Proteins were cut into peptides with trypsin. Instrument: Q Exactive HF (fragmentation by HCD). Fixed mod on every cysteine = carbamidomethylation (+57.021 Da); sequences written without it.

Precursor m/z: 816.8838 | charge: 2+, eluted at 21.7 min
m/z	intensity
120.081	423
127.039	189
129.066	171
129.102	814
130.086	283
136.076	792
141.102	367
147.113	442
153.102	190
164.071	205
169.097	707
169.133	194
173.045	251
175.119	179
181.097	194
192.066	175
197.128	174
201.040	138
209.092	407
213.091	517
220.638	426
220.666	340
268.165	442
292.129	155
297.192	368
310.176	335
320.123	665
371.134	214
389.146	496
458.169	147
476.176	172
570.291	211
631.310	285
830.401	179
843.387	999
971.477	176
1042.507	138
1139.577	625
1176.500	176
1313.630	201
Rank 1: (fo)-YQSSPAKPDSSFYK
Conf.: 90%
Modified residues: formylation on the N-terminus
Elemental formula: C74H105N17O25
Calculated mass: 1631.7468 Da
Mass error: +3.9 ppm
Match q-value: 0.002
Measured neutral mass: 1631.753 Da
Order not fixed by the main ion series: P8-D9
Annotated peaks: 120.081 [Imm-F], 129.102 [y1-H2O], 130.086 [y1-NH3], 136.076 [Imm-Y], 141.102 [PA-CO internal], 147.113 [y1], 164.071 [a1], 169.097 [PA internal], 192.066 [b1], 292.129 [a2], 297.192 [PAK internal], 310.176 [y2], 320.123 [b2], 389.146 [b3-H2O], 476.176 [b4-H2O], 570.291 [y10 2+], 631.310 [y5], 843.387 [y7], 971.477 [y8], 1042.507 [y9], 1139.577 [y10], 1176.500 [b11], 1313.630 [y12]